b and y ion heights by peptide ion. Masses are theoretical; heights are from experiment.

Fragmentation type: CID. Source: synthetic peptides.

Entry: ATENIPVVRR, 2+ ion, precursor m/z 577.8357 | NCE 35
173.092  32 b2
175.119  193 y1
302.135  16 b3
331.220  48 y2
370.250  226 y6^2
416.178  322 b4
427.272  999 y7^2
430.288  81 y3
491.793  274 y8^2
529.357  322 y4
542.317  161 y9^2
626.410  919 y5
725.383  16 b7
739.494  48 y6
824.451  32 b8
853.537  32 y7
980.552  403 b9
982.579  16 y8

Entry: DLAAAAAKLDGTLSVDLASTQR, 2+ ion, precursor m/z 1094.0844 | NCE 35
442.230  50 b5
491.257  80 y4
499.269  20 b11^2
513.267  110 b6
549.793  10 b12^2
562.294  70 y5
584.304  110 b7
595.822  20 y11^2
606.335  10 b13^2
624.333  10 y12^2
675.378  460 y6
681.847  20 y13^2
699.385  40 b15^2
712.399  50 b8
756.899  20 b16^2
790.405  200 y7
802.436  130 y15^2
813.441  30 b17^2
825.483  190 b9
837.955  60 y16^2
848.959  40 b18^2
873.473  100 y17^2
889.474  220 y8
892.475  20 b19^2
908.992  60 y18^2
940.510  609 b10
942.999  10 b20^2
944.510  110 y19^2
976.506  390 y9
980.029  120 y20^2
997.531  40 b11
1007.029  40 b21^2
1036.571  300 y21^2
1098.579  10 b12
1190.638  80 y11
1211.663  70 b13
1247.659  999 y12
1298.695  60 b14
1362.686  529 y13
1397.763  100 b15
1475.770  699 y14
1512.790  260 b16
1603.865  250 y15
1625.875  60 b17
1674.902  180 y16
1696.912  60 b18
1745.939  70 y17
1783.944  30 b19
1816.976  30 y18

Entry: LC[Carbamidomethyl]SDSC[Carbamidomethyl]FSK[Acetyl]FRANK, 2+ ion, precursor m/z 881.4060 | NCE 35
274.122  110 b2
332.193  60 y3
361.154  60 b3
476.181  220 b4
488.294  310 y4
520.288  20 y8^2
563.213  100 b5
564.228  70 b9^2
600.303  80 y9^2
635.362  659 y5
637.763  40 b10^2
643.819  849 y10^2
701.333  200 y11^2
715.813  170 b11^2
723.244  100 b6
744.849  450 y12^2
751.332  40 b12^2
805.468  480 y6
808.353  230 b13^2
824.864  999 y13^2
870.312  40 b7
892.500  529 y7
957.344  80 b8
1039.568  509 y8
1127.450  130 b9
1199.599  300 y9
1274.518  120 b10
1286.631  999 y10
1401.658  90 y11
1430.619  250 b11
1488.690  310 y12
1501.656  350 b12
1615.699  150 b13